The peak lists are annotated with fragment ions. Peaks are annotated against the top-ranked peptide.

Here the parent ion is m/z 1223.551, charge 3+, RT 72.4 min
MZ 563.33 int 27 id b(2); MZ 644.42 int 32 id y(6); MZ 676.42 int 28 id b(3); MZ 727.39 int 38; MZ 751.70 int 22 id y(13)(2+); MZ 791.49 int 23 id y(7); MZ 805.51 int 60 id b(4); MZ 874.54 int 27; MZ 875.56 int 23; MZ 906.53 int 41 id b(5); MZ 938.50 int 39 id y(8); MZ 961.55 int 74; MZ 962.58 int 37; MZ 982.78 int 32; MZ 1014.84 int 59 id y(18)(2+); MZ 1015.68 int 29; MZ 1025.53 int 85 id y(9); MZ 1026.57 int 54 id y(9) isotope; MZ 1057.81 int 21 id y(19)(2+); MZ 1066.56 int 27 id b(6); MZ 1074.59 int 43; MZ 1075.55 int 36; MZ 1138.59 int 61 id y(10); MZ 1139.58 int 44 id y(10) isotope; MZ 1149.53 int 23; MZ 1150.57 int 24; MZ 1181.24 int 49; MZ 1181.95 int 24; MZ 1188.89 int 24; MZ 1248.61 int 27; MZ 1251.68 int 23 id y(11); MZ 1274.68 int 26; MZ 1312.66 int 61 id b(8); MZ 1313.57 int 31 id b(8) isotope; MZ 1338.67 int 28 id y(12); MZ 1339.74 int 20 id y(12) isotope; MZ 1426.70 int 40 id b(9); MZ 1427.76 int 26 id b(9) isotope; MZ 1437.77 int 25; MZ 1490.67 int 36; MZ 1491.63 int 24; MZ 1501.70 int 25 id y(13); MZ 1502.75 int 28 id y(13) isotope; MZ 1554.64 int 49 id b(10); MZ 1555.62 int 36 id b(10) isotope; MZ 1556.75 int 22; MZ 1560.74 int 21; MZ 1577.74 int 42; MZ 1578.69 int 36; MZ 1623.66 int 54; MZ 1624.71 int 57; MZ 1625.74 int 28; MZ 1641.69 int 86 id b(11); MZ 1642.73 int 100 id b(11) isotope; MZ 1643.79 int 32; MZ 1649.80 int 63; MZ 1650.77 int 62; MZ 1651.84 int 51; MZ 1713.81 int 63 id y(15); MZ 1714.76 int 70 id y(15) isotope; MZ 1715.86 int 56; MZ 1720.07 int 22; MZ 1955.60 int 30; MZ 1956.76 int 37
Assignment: (itraq8)-EELETC(cam)M(ox)VNQSPGC(cam)PDYSILSFM(ox)GAFHGR
Est. probability: 0.99
Runners-up: nothing close
Modifications: an iTRAQ 8-plex tag on the N-terminus, carbamidomethylation on C6, oxidation on M7, carbamidomethylation on C14 and oxidation on M23; Formula: C149[13C]7H238N41[15N]O52S4; Explained intensity: 51%; Cleavages seen: 18 of 28

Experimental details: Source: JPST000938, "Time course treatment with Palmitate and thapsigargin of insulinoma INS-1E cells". Sample origin: Rattus rattus. Sample details: material: INS-1E insulinoma cells; strain: INS-1E. Proteins were digested with trypsin. Fragmentation by CID; spectra measured on LTQ Orbitrap Velos. Low-resolution MS/MS; allow 0.5 m/z on fragment masses.